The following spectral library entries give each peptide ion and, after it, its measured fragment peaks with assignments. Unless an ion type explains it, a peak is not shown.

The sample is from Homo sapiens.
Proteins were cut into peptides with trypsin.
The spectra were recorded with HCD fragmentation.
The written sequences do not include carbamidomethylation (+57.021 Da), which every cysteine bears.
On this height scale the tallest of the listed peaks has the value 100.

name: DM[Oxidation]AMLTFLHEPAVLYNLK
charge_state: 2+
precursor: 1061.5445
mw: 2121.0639
mz: [136.077, 260.196, 263.070, 334.108, 374.240, 465.149, 650.390, 679.268, 917.545, 939.447, 1029.546, 1046.585, 1183.645, 1296.732, 1544.844]
intensity: [18, 27, 27, 67, 25, 40, 39, 20, 76, 19, 100, 38, 63, 36, 39]
annotation: ["immonium Y", "y2", "b2", "b3", "y3", "b4", "y5", "b6", "y8", "b8", "y9-17", "y9", "y10", "y11", "y13"]
Estimated probability: 99%

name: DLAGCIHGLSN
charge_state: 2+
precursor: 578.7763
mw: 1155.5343
mz: [110.072, 133.061, 201.124, 203.065, 220.093, 229.118, 242.149, 289.095, 300.157, 468.200, 510.232, 527.258, 569.779, 640.335, 796.380, 800.364, 824.368, 840.364, 857.394, 910.407, 911.404, 928.432, 937.461]
intensity: [19, 13, 100, 4, 10, 40, 3, 3, 6, 4, 2, 11, 3, 4, 8, 3, 3, 3, 17, 2, 7, 25, 5]
annotation: ["immonium H", "y1", "a2", "y2-17", "y2", "b2", "int. LAG", "int. AGC", "b3", "int. GCIH", "y5-17", "y5", "precursor-18^2", "y6", "a8", "y7", "b8", "y8-17", "y8", "y9-18", "y9-17", "y9", "b9"]
Estimated probability: 99%

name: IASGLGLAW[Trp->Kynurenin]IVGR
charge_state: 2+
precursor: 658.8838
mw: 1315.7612
mz: [157.134, 158.093, 175.119, 185.129, 198.088, 216.098, 228.134, 232.140, 258.145, 272.161, 301.187, 311.172, 315.168, 329.182, 331.210, 444.294, 471.294, 481.278, 499.289, 557.826, 617.348, 634.369, 649.885, 705.406, 818.491, 875.511, 988.595, 1045.615, 1132.651, 1203.689]
intensity: [35, 6, 47, 37, 5, 5, 11, 17, 11, 5, 14, 9, 5, 18, 15, 10, 6, 7, 7, 5, 6, 25, 5, 56, 21, 100, 13, 19, 48, 14]
annotation: ["a2", "y1-17", "y1", "b2", "int. ASG-18", "int. ASG", "int. GLG", "y2", "int. SGL", "b3", "a4", "b4-18", "int. SGLG", "b4", "y3", "y4", "a6", "b6-18", "b6", "y11-18^2", "y5-17", "y5", "precursor-18^2", "y6", "y7", "y8", "y9", "y10", "y11", "y12"]
Estimated probability: 90%